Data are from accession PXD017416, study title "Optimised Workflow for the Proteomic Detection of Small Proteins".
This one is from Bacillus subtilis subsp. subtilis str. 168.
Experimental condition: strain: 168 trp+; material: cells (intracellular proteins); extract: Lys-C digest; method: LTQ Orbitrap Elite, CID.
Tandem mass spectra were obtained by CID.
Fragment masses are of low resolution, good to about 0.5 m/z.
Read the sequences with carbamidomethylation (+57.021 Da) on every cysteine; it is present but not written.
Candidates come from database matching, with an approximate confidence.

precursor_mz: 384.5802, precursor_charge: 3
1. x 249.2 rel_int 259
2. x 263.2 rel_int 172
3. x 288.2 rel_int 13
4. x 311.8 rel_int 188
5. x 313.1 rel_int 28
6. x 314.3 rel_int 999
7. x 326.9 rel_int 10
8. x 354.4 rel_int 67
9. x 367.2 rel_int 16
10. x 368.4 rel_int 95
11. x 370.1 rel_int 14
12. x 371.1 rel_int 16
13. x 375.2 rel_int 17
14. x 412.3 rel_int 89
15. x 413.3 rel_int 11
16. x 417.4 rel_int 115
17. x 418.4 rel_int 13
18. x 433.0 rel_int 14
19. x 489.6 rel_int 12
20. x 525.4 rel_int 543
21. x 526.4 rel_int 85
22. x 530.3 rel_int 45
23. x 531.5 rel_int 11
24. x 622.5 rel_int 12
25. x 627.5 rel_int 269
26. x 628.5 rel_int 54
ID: GRVVIPIELR, very strong, 99%
Molecular formula: C52H94N16O13 | Theoretical neutral mass: 1150.7186 Da | Precursor error: +0.1 ppm | Intensity explained: 85% | Source protein: Transition state regulatory protein AbrB (abrB, P08874) | Protein's organism: Bacillus subtilis | Neutral mass: 1150.719 Da | Residues whose order the peaks leave open: G1-V4, E8-R10
Peak annotations: 263.2: b5++, 311.8: b6++, 314.3: y5++, 368.4: b7++, 412.3: b4+, 413.3: b4+ M+1, 417.4: y3+, 418.4: y3+ M+1, 525.4: b5+, 526.4: b5+ M+1, 530.3: y4+, 531.5: y4+ M+1, 627.5: y5+, 628.5: y5+ M+1